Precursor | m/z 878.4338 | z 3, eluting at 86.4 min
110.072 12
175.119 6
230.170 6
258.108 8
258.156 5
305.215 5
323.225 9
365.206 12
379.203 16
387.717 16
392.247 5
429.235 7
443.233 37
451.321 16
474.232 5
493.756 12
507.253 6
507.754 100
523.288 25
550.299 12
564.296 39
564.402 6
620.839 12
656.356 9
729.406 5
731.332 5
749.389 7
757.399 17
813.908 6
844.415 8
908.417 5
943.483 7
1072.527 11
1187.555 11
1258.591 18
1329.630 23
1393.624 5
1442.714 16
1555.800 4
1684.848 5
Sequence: (+304.21)-SMPHQEILAADEVLQESEM(+15.99)R - firm
Calculated mass: 2632.2797 Da
Precursor error: -0.1 ppm
Backbone bonds with an ion: 12 of 19
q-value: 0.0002
Protein match: Zinc finger protein 148 (ZNF148, Q9UQR1)
Position in protein: 51-70
Protein's organism: Homo sapiens
Order taken from the database: P3-H4, A10-D11, L14-M19
Interpreted peaks:
  110.072 imm. H
  175.119 y1
  258.108 QE internal
  258.156 y2-CH4SO
  305.215 tag ion
  379.203 b4^2
  392.247 b1
  443.233 b5^2
  474.232 y4-CH4SO
  507.754 b6^2
  523.288 b2
  564.296 b7^2
  620.839 b8^2
  656.356 b9^2
  729.406 a4
  731.332 y6-CH4SO
  749.389 b11^2
  757.399 b4
  813.908 b12^2
  844.415 y7-CH4SO
  908.417 y7
  943.483 y8-CH4SO
  1072.527 y9-CH4SO
  1187.555 y10-CH4SO
  1258.591 y11-CH4SO
  1329.630 y12-CH4SO
  1393.624 y12
  1442.714 y13-CH4SO
  1555.800 y14-CH4SO
  1684.848 y15-CH4SO

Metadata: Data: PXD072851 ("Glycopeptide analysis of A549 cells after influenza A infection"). The enzyme used for digestion was trypsin. Peptides were fragmented with HCD.